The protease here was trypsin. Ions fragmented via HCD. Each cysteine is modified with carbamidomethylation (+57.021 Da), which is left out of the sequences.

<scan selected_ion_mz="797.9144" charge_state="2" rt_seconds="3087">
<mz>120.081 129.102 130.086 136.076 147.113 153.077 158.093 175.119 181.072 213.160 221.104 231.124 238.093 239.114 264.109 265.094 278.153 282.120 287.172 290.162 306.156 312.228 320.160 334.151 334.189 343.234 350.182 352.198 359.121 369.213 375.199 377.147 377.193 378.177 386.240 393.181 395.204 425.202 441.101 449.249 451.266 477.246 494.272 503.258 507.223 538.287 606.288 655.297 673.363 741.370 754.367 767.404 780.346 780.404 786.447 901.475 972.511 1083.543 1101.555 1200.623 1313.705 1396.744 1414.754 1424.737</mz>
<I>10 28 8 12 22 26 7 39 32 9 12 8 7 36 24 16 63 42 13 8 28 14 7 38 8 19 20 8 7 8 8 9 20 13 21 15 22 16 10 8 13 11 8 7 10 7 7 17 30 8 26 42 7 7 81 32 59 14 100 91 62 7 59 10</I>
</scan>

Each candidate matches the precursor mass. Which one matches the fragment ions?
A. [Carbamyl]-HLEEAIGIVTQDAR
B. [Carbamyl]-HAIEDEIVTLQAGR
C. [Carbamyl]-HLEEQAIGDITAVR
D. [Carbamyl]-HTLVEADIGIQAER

D

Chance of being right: 99%
Peak identities: 153.077 a1, 158.093 y1-NH3, 175.119 y1, 181.072 b1, 213.160 int(LV), 264.109 b2-H2O, 282.120 b2, 375.199 y3, 377.193 b3-H2O, 395.204 b3, 494.272 b4, 503.258 y4, 673.363 y6, 786.447 y7, 901.475 y8, 972.511 y9, 1083.543 y10-H2O, 1101.555 y10, 1200.623 y11, 1313.705 y12, 1396.744 y13-H2O, 1414.754 y13